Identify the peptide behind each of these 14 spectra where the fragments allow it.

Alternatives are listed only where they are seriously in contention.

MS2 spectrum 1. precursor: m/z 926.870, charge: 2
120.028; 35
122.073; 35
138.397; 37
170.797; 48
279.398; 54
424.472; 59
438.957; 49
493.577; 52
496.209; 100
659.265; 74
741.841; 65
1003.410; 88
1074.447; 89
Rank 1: GSQGM(ox)STNATDQYDM(ox)SK
Probability correct: 0.90
Monoisotopic mass: 1851.7251 Da; Bond coverage: 4 of 16; Protein: Signal recognition particle subunit SRP72 (LOC113495185, A0A7E5VMR2)
Peak identities: y_4 at 496.209, y_9 at 1074.447, y_8 at 1003.410, y_5 at 659.265

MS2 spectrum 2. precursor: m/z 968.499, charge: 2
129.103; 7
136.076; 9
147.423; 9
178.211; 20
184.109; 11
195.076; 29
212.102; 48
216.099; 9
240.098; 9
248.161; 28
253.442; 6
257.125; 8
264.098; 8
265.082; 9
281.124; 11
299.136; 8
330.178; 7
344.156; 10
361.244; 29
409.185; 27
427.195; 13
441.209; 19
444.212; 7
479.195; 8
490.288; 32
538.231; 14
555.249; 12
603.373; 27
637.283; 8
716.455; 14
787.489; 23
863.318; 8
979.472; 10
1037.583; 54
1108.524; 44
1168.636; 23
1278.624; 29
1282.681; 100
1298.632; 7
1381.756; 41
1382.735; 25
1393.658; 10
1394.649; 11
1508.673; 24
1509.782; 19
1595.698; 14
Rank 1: NPSQQVNMSYALLELTK
Probability correct: 0.99
Monoisotopic mass: 1934.9772 Da; Bond coverage: 13 of 16; Protein: RCC1-like G exchanging factor-like protein (LOC113501727, A0A7E5WEZ6)
Peak identities: y_11 at 1282.681, y_9 at 1037.583, b_2 at 212.102, y_12 at 1381.756, y_4 at 490.288, b_2-NH3 at 195.076, y_3 at 361.244, y_2 at 248.161, y_5 at 603.373, b_4-H2O at 409.185, y_7 at 787.489, y_10 at 1168.636, y_13 at 1509.782, int PSQQ at 441.209, y_6 at 716.455, b_5-NH3 at 538.231, b_4 at 427.195, b_5 at 555.249, b_3-H2O at 281.124, a_2 at 184.109, int SQQ at 344.156, int SQ at 216.099, imm(Y) at 136.076, int QQ at 257.125, b_6-NH3 at 637.283, b_3 at 299.136, y_1-H2O at 129.103

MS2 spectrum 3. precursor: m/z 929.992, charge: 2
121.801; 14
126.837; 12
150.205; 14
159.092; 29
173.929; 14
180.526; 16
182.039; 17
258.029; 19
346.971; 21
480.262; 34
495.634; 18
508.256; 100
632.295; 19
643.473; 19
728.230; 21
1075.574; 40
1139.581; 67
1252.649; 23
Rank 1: (pyro)-QPLWVLPLYSM(ox)LNSAK
Probability correct: 0.60
Alternatives: another sequence or form, probability 0.40
Peak identities: b_4 at 508.256, y_10 at 1139.581, y_10-CH4SO at 1075.574, a_4 at 480.262, imm(W) at 159.092, y_11 at 1252.649

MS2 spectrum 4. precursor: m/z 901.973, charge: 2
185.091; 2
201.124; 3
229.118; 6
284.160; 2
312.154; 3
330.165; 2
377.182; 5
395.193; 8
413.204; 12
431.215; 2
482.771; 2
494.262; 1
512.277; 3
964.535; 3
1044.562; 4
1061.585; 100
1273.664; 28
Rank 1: EVTTVPDPPQSLNLHR
Probability correct: 0.90
Monoisotopic mass: 1801.9323 Da; Bond coverage: 6 of 15; Protein: Protein LSM12 homolog A-like (LOC113491639, A0A7E5V8A1)
Peak identities: y_9 at 1061.585, y_11 at 1273.664, b_4-H2O at 413.204, b_2 at 229.118, y_9-NH3 at 1044.562, b_3-H2O at 312.154, b_5-H2O at 512.277, a_2 at 201.124, y_8 at 964.535, b_4 at 431.215, y_8²⁺ at 482.771, b_3 at 330.165

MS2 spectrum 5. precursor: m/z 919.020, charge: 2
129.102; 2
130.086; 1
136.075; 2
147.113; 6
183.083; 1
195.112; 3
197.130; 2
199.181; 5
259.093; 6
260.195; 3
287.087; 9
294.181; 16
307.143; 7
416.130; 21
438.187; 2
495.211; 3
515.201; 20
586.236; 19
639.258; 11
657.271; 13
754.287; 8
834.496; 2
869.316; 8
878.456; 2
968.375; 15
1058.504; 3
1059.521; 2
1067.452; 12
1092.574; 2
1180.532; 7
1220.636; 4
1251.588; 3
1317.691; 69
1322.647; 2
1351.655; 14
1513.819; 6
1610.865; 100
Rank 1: LLPPVPGATLTLSSDDIK
Probability correct: 0.90
Monoisotopic mass: 1836.0244 Da; Bond coverage: 8 of 17; Protein: Nodal modulator 3 (LOC113501382, A0A7E5WC73)
Peak identities: y_16 at 1610.865, y_13 at 1317.691, int PPV at 294.181, y_1 at 147.113, y_15 at 1513.819, a_2 at 199.181, y_12 at 1220.636, int PP at 195.112, y_2 at 260.195, y_1-H2O at 129.102, int PV at 197.130, y_10 at 1092.574, y_8 at 878.456, y_1-NH3 at 130.086

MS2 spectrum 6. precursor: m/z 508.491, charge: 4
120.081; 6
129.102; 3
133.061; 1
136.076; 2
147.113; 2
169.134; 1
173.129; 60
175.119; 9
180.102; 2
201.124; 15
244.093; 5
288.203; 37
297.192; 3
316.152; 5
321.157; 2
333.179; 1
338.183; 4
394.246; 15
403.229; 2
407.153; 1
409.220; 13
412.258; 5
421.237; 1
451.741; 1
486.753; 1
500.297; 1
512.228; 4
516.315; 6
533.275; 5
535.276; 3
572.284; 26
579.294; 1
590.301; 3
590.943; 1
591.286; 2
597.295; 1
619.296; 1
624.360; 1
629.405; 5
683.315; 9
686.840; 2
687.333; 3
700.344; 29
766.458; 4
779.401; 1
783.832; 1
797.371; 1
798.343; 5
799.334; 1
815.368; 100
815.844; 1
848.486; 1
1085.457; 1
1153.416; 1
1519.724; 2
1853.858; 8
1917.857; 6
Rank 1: IM(ox)NHFSEM(ox)NEHIIDIR
Probability correct: 0.99
Monoisotopic mass: 2029.9350 Da; Bond coverage: 10 of 15; Protein: Nucleolar protein 6-like (LOC113504068, A0A7E5WP85)
Peak identities: y_2 at 288.203, y_1 at 175.119, y_15-CH4SO at 1853.858, y_15 at 1917.857, imm(F) at 120.081, y_4 at 516.315, y_5 at 629.405, y_6 at 766.458, b_4 at 512.228, y_12 at 1519.724, y_11²⁺ at 686.840, y_3 at 403.229, y_14³⁺ at 590.943

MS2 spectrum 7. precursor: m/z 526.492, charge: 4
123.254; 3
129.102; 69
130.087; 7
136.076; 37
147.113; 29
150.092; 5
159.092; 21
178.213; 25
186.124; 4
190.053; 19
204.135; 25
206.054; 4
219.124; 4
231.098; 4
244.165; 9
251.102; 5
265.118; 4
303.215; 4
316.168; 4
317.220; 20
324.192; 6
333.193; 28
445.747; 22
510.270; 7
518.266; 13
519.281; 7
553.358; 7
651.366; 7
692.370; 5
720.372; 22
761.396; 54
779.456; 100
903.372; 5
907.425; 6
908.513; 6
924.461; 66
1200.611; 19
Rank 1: (ac)-M(ox)KPSGGGDDYEEPEHLRK
Probability correct: 0.90
Monoisotopic mass: 2101.9375 Da; Bond coverage: 8 of 17; Protein: LOW QUALITY PROTEIN: heterogeneous nuclear ribonucleoprotein A1, A2/B1 homolog (LOC113505806, A0A7E5WUC4)
Peak identities: y_6 at 779.456, y_1-H2O at 129.102, imm(Y) at 136.076, y_1 at 147.113, y_5-NH3²⁺ at 333.193, y_7-H2O²⁺ at 445.747, y_9 at 1200.611, b_1 at 190.053, y_1-NH3 at 130.087, y_8-H2O²⁺ at 510.270, y_4 at 553.358, y_8²⁺ at 519.281, y_7 at 908.513, y_2 at 303.215

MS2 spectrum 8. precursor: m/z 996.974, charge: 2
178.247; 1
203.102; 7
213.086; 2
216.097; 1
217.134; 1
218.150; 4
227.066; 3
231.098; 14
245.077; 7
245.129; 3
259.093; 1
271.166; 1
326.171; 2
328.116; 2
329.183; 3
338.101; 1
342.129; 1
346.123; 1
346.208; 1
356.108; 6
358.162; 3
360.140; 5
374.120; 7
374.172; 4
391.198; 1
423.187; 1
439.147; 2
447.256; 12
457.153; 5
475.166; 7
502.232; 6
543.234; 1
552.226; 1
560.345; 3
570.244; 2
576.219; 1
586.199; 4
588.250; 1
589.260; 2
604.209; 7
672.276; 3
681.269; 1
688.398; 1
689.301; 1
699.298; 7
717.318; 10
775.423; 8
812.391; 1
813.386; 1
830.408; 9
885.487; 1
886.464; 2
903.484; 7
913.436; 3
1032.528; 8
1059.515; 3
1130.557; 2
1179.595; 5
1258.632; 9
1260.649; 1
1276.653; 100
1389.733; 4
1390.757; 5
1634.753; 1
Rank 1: TEEDELPFEQSQITQAK
Probability correct: 0.99
Monoisotopic mass: 1991.9324 Da; Bond coverage: 14 of 16; Protein: SWI/SNF-related matrix-associated actin-dependent regulator of chromatin subfamily A containing DEAD/H box 1 homolog (LOC113501741, A0A7E5WDG9)
Peak identities: y_11 at 1276.653, b_2 at 231.098, y_4 at 447.256, int PFEQSQ at 717.318, y_11-H2O at 1258.632, y_7 at 775.423, y_9 at 1032.528, b_5 at 604.209, int EED at 374.120, b_4 at 475.166, a_2 at 203.102, y_8 at 903.484, int ED at 245.077, int EED-H2O at 356.108, int PFEQ at 502.232, b_4-H2O at 457.153, y_10 at 1179.595, b_3 at 360.140, b_5-H2O at 586.199, y_12 at 1389.733, y_2 at 218.150, int PFE at 374.172, int DEL at 358.162, y_5 at 560.345, int ED-H2O at 227.066, y_3-NH3 at 329.183, int PF at 245.129, b_2-H2O at 213.086, int PFEQS at 589.260, y_8-NH3 at 886.464, int PF-CO at 217.134, y_6 at 688.398, int QS at 216.097, y_3 at 346.208, b_3-H2O at 342.129, int EE at 259.093

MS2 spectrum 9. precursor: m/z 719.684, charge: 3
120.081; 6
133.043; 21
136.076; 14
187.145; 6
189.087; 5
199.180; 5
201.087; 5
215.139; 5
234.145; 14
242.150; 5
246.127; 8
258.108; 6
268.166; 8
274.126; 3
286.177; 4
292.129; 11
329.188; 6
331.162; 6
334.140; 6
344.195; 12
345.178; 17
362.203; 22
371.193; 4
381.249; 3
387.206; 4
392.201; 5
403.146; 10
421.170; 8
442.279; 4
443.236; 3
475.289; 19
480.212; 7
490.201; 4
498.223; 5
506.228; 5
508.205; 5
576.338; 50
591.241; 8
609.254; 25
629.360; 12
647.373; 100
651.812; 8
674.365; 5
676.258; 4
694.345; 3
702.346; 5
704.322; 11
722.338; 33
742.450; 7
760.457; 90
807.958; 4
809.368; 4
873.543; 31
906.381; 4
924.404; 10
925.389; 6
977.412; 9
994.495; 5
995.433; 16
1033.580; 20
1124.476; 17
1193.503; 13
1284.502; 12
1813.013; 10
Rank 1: TSYQEISDAEC(cam)LLATIQSK
Probability correct: 0.99
Monoisotopic mass: 2156.0307 Da; Bond coverage: 15 of 18; Protein: Nesprin-1-like isoform X1 (LOC113497210, A0A7E5VVT2)
Peak identities: y_6 at 647.373, y_7 at 760.457, y_5 at 576.338, b_6 at 722.338, y_8 at 873.543, b_5 at 609.254, y_3 at 362.203, imm(C(cam)) at 133.043, y_9 at 1033.580, y_4 at 475.289, b_10 at 1124.476, y_3-NH3 at 345.178, b_9 at 995.433, imm(Y) at 136.076, y_2 at 234.145, y_3-H2O at 344.195, y_6-H2O at 629.360, b_11 at 1284.502, int YQ at 292.129, b_6-H2O at 704.322, b_8 at 924.404, int SDAE at 403.146, b_9-H2O at 977.412, int LAT-H2O at 268.166, int YQE at 421.170, b_5-H2O at 591.241, y_7-H2O at 742.450, b_4 at 480.212, int QE at 258.108, b_3-H2O at 334.140, int TI-CO at 187.145, int IQ at 242.150, int SYQE at 508.205, int TI at 215.139, int AE at 201.087, b_2 at 189.087, int C(cam)LL at 387.206, int LAT at 286.177, b_8-H2O at 906.381, b_7 at 809.368, int QEI at 371.193, a_6 at 694.345

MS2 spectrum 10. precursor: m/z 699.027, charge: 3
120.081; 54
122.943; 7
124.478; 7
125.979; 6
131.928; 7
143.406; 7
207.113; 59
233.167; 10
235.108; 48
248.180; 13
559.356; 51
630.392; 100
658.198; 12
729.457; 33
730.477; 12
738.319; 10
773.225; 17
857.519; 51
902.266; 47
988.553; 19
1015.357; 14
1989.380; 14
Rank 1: SFVDSAMLQQMQVAGLLTR
Probability correct: 0.90
Monoisotopic mass: 2094.0602 Da; Bond coverage: 7 of 18; Protein: Small ribosomal subunit protein uS9m (LOC113495099, A0A7E5VMG1)
Peak identities: y_6 at 630.392, a_2 at 207.113, imm(F) at 120.081, y_8 at 857.519, y_5 at 559.356, b_2 at 235.108, y_7 at 729.457, y_9 at 988.553, b_7 at 738.319

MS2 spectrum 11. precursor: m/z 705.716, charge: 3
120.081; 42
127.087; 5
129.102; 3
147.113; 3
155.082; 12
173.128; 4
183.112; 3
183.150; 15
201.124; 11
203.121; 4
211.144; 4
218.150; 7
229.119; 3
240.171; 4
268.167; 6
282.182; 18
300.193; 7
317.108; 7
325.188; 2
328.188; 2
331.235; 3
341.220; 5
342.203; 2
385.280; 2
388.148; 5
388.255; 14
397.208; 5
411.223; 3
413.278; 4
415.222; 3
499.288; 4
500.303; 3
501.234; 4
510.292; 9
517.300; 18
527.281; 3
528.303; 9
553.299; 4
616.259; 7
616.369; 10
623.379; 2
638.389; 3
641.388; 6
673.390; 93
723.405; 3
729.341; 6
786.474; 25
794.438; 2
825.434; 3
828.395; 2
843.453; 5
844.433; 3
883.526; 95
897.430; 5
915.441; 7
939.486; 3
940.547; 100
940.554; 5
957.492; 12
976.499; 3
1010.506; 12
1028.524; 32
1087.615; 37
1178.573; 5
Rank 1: LSVLDLSDNAFGPIGVEGLAK
Probability correct: 0.99
Monoisotopic mass: 2114.1259 Da; Bond coverage: 18 of 20
Peak identities: y_10 at 940.547, y_9 at 883.526, y_7 at 673.390, imm(F) at 120.081, y_11 at 1087.615, b_10 at 1028.524, y_8 at 786.474, y_5 at 517.300, b_3-H2O at 282.182, int PI-CO at 183.150, y_4 at 388.255, b_9 at 957.492, int GP at 155.082, b_2 at 201.124, y_6 at 616.369, b_5 at 528.303, b_5-H2O at 510.292, int SDN at 317.108, b_3 at 300.193, y_2 at 218.150, int GPI at 268.167, b_6 at 641.388, int GP-CO at 127.087, b_8 at 843.453, int SDNA at 388.148, a_2 at 173.128, int PI at 211.144, b_4 at 413.278, y_5-H2O at 499.288, int PIGVEG at 553.299, b_2-H2O at 183.112, int SVLD at 415.222, y_1 at 147.113, int LD at 229.119, b_9-H2O at 939.486, b_8-H2O at 825.434, y_1-H2O at 129.102, y_3 at 331.235, a_4 at 385.280, int VLD at 328.188, b_6-H2O at 623.379, int GPIG at 325.188, int LDL at 342.203

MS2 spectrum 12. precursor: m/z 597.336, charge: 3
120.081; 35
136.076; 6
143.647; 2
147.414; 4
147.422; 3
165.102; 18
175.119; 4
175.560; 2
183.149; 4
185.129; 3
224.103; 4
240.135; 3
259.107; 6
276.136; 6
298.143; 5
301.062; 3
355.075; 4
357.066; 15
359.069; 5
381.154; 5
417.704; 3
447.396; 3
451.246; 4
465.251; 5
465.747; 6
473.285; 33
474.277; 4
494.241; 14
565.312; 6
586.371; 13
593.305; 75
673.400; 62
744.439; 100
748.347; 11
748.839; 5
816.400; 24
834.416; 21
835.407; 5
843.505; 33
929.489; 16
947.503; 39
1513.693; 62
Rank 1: NHELVPGSLVASIANLR
Probability correct: 0.99
Monoisotopic mass: 1788.9846 Da; Bond coverage: 10 of 16
Peak identities: y_7 at 744.439, b_5 at 593.305, y_6 at 673.400, b_9 at 947.503, y_4 at 473.285, y_8 at 843.505, b_8-H2O at 816.400, b_8 at 834.416, b_9-H2O at 929.489, b_4 at 494.241, y_5 at 586.371, a_5 at 565.312, b_9-NH3²⁺ at 465.747, b_3 at 381.154, b_9-H2O²⁺ at 465.251, y_1 at 175.119, b_8²⁺ at 417.704, int IA at 185.129

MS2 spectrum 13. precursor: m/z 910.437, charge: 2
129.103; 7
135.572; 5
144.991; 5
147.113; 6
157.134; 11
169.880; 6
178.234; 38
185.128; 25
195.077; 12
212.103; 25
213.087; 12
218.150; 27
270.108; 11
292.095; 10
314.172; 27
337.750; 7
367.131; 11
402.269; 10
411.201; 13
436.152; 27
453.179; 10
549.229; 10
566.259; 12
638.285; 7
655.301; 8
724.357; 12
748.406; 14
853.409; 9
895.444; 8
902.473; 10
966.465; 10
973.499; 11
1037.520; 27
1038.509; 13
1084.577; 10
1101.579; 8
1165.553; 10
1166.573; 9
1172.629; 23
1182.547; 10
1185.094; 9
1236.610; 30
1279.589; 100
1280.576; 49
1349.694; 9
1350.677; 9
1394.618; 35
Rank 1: NPDGSLAQAAM(ox)MQSALAK
Probability correct: 0.90
Alternatives: NPDGSLAQAAMM(ox)QSALAK, probability 0.05
Positional isomers that this scan does not fully resolve.
Monoisotopic mass: 1818.8604 Da; Bond coverage: 12 of 17; Protein: RNA helicase (LOC113504520, A0A7E5WQN6)
Peak identities (best match): y_12 at 1236.610, y_2 at 218.150, y_10 at 1037.520, b_2 at 212.103, y_7 at 748.406, b_2-NH3 at 195.077, b_6-H2O at 566.259, int PDG at 270.108, b_4-NH3 at 367.131, y_9-CH4SO at 902.473, y_4 at 402.269, y_11 at 1165.553, b_5-H2O at 453.179, y_9 at 966.465, y_13 at 1349.694, y_17²⁺ at 853.409, y_8 at 895.444, b_7 at 655.301, y_1-H2O at 129.103, b_7-NH3 at 638.285, y_1 at 147.113

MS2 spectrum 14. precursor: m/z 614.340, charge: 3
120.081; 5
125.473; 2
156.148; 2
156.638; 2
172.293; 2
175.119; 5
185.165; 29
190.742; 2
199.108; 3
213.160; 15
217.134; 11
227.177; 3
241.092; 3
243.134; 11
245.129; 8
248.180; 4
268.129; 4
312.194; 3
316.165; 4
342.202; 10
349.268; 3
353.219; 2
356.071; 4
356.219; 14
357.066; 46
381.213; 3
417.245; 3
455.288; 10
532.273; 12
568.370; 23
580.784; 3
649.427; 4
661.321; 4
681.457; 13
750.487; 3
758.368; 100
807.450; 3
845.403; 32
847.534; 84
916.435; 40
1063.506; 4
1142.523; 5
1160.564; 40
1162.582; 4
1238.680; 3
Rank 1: VIELLLPFASPEDLER
Probability correct: 0.99
Monoisotopic mass: 1839.9982 Da; Bond coverage: 13 of 15; Protein: Nucleolar protein 9 (LOC113494430, A0A7E5VJV3)
Peak identities: y_6 at 758.368, y_10 at 1160.564, y_8 at 916.435, y_7 at 845.403, a_2 at 185.165, b_5 at 568.370, b_2 at 213.160, int IEL at 356.219, b_6 at 681.457, y_4 at 532.273, int IE at 243.134, int PF-CO at 217.134, b_3 at 342.202, b_4 at 455.288, int PF at 245.129, imm(F) at 120.081, y_1 at 175.119, y_5 at 661.321, int PFA at 316.165, y_9 at 1063.506, y_3 at 417.245, int LL at 227.177, y_10²⁺ at 580.784

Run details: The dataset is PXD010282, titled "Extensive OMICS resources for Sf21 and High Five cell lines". The study's record names Spodoptera frugiperda and Trichoplusia ni. Digest: trypsin. Fragment m/z values are singly charged equivalents where a charge could be assigned, and as recorded otherwise.